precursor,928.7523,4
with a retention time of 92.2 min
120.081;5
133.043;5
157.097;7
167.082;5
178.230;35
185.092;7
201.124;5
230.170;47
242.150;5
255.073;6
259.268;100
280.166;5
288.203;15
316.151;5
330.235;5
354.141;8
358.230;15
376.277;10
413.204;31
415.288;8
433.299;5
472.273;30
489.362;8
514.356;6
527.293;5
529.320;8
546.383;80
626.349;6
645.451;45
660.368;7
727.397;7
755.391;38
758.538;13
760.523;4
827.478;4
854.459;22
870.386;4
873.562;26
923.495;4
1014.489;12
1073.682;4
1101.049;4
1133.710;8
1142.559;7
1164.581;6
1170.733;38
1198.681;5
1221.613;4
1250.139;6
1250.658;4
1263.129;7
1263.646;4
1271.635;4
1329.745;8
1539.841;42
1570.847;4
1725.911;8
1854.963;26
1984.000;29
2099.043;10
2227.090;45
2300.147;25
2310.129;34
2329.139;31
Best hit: (+229.16)-QNPGEVC(+57.02)PAK(+229.16)WEEGGETLTPSLDLVGK(+229.16)I
Probability correct: 99%
Modified residues: a TMT 6/10/11-plex tag on the N-terminus, carbamidomethylation on C7, a TMT 6/10/11-plex tag on K10 and a TMT 6/10/11-plex tag on K27; Calculated mass: 3710.9798 Da; Mass error: +0.1 ppm; Bonds covered: 19 of 27; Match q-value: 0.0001; Neutral mass: 3710.980 Da
Fragment annotation:
120.081;5 (unknown)
133.043;5 (imm(C(cam)))
157.097;7 (int. VG)
167.082;5 (int. PS-H2O)
178.230;35 (unknown)
185.092;7 (int. PS)
201.124;5 (int. SL)
230.170;47 (tag ion)
242.150;5 (unknown)
255.073;6 (unknown)
259.268;100 (unknown)
280.166;5 (unknown)
288.203;15 (unknown)
316.151;5 (int. SLD)
330.235;5 (a1)
354.141;8 (unknown)
358.230;15 (b1)
376.277;10 (unknown)
413.204;31 (int. PSLD)
415.288;8 (int. GK(+229.16))
433.299;5 (unknown)
472.273;30 (b2)
489.362;8 (y2)
514.356;6 (int. VGK(+229.16))
527.293;5 (unknown)
529.320;8 (unknown)
546.383;80 (y3)
626.349;6 (b4)
645.451;45 (y4)
660.368;7 (unknown)
727.397;7 (a5)
755.391;38 (b5)
758.538;13 (y5)
760.523;4 (unknown)
827.478;4 (unknown)
854.459;22 (b6)
870.386;4 (unknown)
873.562;26 (y6)
923.495;4 (unknown)
1014.489;12 (b7)
1073.682;4 (y8)
1101.049;4 (unknown)
1133.710;8 (unknown)
1142.559;7 (unknown)
1164.581;6 (b17++)
1170.733;38 (y9)
1198.681;5 (unknown)
1221.613;4 (unknown)
1250.139;6 (unknown)
1250.658;4 (unknown)
1263.129;7 (b19-NH3++)
1263.646;4 (unknown)
1271.635;4 (b19++)
1329.745;8 (unknown)
1539.841;42 (b10)
1570.847;4 (unknown)
1725.911;8 (b11)
1854.963;26 (b12)
1984.000;29 (b13)
2099.043;10 (unknown)
2227.090;45 (b16)
2300.147;25 (unknown)
2310.129;34 (b17-H2O)
2329.139;31 (unknown)
Apparently also in the isolation window: (+229.16)-LADAGITVIDLSGDLR, charge 2, m/z 929.53; its peaks: y2 288.203, b3 529.320, y6 660.368, y13 1329.745, b14 1570.847

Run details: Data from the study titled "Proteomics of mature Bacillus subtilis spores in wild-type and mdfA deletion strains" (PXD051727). Taxon: Bacillus subtilis PY79. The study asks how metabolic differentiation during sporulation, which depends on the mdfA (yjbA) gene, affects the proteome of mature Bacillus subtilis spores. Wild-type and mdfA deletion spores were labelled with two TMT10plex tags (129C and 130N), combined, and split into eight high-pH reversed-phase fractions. Conditions of this sample: strain: PY79; material: mature spores; extract: high pH reversed-phase peptide fraction; fraction: 4. Proteolytic enzyme: trypsin. Source instrument: Orbitrap Fusion.